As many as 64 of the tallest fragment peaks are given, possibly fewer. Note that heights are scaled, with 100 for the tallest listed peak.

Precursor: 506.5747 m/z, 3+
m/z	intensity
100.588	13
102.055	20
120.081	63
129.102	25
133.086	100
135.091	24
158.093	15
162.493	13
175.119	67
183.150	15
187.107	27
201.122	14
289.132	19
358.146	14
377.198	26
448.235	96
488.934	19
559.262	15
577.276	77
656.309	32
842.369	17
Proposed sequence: unknown

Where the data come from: Taxonomy: Bacillus subtilis subsp. subtilis str. 168. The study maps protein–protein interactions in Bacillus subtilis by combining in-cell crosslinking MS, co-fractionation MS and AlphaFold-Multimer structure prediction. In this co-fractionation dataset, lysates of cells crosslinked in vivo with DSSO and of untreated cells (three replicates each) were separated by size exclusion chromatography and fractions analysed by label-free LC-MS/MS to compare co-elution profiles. Sample conditions: strain: 168. Proteolysis: trypsin. The peptides were measured on Q Exactive.